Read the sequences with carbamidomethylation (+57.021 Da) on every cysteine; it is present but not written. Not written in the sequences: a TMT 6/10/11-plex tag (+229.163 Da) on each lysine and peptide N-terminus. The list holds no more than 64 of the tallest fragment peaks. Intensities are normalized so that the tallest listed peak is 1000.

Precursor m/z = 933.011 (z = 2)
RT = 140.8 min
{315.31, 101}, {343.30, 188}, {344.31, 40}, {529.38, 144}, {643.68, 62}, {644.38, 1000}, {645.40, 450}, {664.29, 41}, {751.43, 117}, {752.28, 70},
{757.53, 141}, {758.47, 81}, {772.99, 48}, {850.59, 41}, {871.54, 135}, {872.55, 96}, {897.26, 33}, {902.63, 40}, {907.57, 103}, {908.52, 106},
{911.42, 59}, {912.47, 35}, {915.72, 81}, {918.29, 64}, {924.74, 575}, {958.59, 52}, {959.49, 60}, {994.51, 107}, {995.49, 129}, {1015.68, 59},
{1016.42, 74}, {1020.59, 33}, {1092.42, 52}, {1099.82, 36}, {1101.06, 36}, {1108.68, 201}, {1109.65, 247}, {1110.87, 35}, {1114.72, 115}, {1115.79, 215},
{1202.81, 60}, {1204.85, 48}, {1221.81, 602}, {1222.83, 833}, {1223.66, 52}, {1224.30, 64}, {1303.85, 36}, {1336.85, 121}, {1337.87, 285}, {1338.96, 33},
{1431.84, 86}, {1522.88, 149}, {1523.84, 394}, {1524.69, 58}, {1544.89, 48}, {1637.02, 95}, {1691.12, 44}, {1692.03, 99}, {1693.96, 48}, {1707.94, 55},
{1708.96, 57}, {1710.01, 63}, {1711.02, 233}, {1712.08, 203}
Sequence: LWDINSGVSTQLFR, 0.99
Modifications: only the fixed ones
Theoretical neutral mass: 1864.0046 Da
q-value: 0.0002
Measured neutral mass: 1864.007 Da
Fragment ions:
* 315.31 = a1
* 343.30 = b1
* 529.38 = b2
* 644.38 = b3
* 645.40 = b3 13C
* 751.43 = y6
* 752.28 = y6 13C
* 757.53 = b4
* 758.47 = b4 13C
* 850.59 = y7
* 871.54 = b5
* 872.55 = b5 13C
* 907.57 = y8
* 958.59 = b6
* 994.51 = y9
* 1015.68 = b7
* 1108.68 = y10
* 1114.72 = b8
* 1204.85 = y11-NH3
* 1221.81 = y11
* 1336.85 = y12
* 1522.88 = y13
* 1691.12 = b13

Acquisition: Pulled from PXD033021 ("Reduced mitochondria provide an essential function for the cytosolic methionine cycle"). Organism of origin: Paratrimastix pyriformis. Experimental condition: material: cells; tmt channels: differential centrifugation subcellular fractions (LOPIT). Enzymatic digestion was performed using trypsin. Spectra were recorded on Orbitrap Fusion using CID fragmentation. The fragment scans are low resolution (about ±0.5 m/z).